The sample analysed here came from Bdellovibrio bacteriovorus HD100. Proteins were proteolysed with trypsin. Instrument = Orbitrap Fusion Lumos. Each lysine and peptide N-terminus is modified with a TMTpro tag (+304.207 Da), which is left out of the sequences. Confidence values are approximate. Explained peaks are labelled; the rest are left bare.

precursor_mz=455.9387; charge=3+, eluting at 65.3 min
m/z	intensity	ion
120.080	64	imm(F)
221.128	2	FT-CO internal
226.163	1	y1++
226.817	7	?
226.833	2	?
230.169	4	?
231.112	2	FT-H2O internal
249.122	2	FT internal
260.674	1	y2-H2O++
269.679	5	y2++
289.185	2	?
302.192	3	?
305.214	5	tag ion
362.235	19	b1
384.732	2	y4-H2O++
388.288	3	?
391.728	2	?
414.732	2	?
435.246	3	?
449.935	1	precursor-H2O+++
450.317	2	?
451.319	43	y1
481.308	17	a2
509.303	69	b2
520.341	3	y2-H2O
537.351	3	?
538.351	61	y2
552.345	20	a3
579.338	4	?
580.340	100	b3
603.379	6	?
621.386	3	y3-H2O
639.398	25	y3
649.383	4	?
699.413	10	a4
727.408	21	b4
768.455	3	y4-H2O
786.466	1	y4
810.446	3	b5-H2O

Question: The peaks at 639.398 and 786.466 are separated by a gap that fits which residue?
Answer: Between the peaks lies a gap of 147.068, matching phenylalanine (F), for which the residue mass is 147.068.

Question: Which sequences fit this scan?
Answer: GFAFTSK
ID confidence: 0.99
Runners-up: none

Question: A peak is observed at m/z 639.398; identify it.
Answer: m/z 639.398 = y3; the last 3 residues (TSK), charge 1+.

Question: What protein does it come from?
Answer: NADH-quinone oxidoreductase subunit B (nuoB, Q6MIR4), residues 27 to 33.

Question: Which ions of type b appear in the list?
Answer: b1, b2, b3 and b4.